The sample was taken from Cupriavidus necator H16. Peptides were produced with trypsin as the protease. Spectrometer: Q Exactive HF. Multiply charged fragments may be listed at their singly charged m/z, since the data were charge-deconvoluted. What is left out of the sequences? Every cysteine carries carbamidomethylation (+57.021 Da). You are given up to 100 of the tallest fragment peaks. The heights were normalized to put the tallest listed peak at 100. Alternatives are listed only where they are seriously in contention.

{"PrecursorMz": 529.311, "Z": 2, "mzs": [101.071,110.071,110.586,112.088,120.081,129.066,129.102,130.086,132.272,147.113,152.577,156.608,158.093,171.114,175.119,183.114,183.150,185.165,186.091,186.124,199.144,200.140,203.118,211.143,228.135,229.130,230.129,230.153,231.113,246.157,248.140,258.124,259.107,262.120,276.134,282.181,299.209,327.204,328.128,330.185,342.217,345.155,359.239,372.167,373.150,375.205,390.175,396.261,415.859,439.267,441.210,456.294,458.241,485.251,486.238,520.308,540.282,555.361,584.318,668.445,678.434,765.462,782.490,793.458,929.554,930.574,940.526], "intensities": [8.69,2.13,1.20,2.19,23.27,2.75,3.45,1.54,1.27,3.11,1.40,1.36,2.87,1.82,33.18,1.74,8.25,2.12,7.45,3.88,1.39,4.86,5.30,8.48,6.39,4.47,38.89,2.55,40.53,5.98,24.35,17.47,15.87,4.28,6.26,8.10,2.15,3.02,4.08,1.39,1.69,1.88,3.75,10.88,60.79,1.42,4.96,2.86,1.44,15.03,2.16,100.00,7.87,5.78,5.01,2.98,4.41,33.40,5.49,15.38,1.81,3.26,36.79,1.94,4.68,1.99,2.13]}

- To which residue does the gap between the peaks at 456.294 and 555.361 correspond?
  The separation is 99.067, consistent with valine (V) at residue mass 99.068.

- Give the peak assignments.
  456.294 -> y4+, 373.150 -> b3-NH3+, 782.490 -> y7+, 555.361 -> y5+, 175.119 -> y1+, 248.140 -> a2+, 120.081 -> imm(F), 258.124 -> b2-H2O+, 259.107 -> b2-NH3+, 668.445 -> y6+, 439.267 -> y4-NH3+, 372.167 -> b3-H2O+, 101.071 -> a1+, 211.143 -> internal-PL, 183.150 -> internal-PL-CO, 282.181 -> internal-PLA, 228.135 -> internal-NL, 276.134 -> b2+, 246.157 -> y2+, 485.251 -> b4-H2O+, 584.318 -> b5-H2O+, 486.238 -> b4-NH3+, 390.175 -> b3+, 200.140 -> internal-NL-CO, 929.554 -> y8+, 229.130 -> y2-NH3+, 262.120 -> internal-FN, 359.239 -> y3+, 765.462 -> y7-NH3+, 327.204 -> internal-NLV, 520.308 -> parent-H2O++, 158.093 -> y1-NH3+, 112.088 -> imm(R-NH3), 342.217 -> y3-NH3+, 375.205 -> internal-FNL

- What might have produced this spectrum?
  QFNLVPLAR (prob. 0.99)

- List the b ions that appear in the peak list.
  b2 and b3.